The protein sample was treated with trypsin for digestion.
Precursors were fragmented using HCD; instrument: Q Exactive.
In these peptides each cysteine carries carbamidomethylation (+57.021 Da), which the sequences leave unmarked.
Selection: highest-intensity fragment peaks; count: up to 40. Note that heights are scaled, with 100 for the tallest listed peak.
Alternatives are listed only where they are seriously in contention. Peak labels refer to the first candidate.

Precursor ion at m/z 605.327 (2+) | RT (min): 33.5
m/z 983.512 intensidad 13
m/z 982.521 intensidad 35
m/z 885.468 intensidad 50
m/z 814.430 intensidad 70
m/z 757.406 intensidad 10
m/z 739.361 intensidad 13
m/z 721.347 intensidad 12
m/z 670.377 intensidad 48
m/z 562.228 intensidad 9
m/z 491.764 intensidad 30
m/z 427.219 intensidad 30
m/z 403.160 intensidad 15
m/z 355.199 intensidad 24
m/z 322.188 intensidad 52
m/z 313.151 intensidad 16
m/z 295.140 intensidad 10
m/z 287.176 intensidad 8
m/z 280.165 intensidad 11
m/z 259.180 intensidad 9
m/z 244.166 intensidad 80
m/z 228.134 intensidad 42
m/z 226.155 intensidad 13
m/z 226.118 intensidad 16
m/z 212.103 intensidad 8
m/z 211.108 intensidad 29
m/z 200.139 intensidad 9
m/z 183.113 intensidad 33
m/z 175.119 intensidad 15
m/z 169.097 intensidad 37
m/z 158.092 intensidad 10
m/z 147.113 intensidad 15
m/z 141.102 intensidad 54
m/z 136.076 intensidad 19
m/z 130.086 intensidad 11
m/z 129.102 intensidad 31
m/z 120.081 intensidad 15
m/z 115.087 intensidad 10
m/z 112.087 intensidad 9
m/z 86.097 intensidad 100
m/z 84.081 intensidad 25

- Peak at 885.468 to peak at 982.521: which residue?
  The gap is 97.053, which matches proline (P), residue mass 97.053.

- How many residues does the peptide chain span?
  Residues: 12.

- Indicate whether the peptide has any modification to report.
  None.

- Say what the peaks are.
  147.11 (y1); 244.17 (y2); 670.38 (y6); 757.41 (y7); 814.43 (y8); 885.47 (y9); 982.52 (y10); 491.76 (y10++); 228.13 (b2); 129.10 (y1-H2O); 130.09 (y1-NH3); 226.16 (y2-H2O); 355.20 (y3-H2O); 211.11 (b2-NH3); 200.14 (a2); 141.10 (internal PA-CO); 169.10 (internal PA); 212.10 (internal NP); 226.12 (internal PAG); 313.15 (internal PAGS); 427.22 (internal PSIE); 84.08 (immonium K-NH3); 86.10 (immonium L/I)

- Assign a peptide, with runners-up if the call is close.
  LNPAGSPSIEPK 0.99